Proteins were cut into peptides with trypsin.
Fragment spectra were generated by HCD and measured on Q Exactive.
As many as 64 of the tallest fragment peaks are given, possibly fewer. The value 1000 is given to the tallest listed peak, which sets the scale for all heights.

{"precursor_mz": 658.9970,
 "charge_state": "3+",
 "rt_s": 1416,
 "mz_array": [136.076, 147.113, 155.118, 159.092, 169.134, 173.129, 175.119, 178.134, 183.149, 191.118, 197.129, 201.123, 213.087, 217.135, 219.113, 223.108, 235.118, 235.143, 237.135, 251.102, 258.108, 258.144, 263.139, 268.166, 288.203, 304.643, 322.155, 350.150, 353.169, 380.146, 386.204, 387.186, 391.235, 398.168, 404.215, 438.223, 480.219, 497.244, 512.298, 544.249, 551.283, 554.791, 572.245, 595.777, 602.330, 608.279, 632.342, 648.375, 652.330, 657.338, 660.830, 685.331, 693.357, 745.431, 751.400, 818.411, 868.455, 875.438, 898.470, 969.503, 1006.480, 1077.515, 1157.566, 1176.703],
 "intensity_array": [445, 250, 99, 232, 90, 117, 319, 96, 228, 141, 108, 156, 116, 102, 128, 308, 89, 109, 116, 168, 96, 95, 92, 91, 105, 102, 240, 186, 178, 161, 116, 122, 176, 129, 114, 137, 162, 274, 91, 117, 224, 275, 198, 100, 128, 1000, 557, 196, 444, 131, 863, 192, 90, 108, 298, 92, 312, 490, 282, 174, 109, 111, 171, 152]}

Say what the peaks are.
y1 147.11; y3 404.22; y4 551.28; y5 652.33; y6 751.40; y7 898.47; y8 969.50; y10 1157.57; b2 237.14; b4 480.22; b5 608.28; b5(2+) 304.64; b6(2+) 353.17; b7 818.41; b8 875.44; b8(2+) 438.22; b9 1006.48; b10 1077.52; y2-18 258.14; y3-18 386.20; y3-17 387.19; internal PLG 268.17

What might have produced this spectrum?
HVQDQPLGMAFVTFQEK (0.99)

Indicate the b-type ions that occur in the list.
b2, b4, b5, b6, b7, b8, b9 and b10.

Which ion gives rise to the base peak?
The signal at m/z 608.279 corresponds to b5, namely the first 5 residues (HVQDQ), charge 1+.

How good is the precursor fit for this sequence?
Computed m/z 658.9963, giving +1.1 ppm error.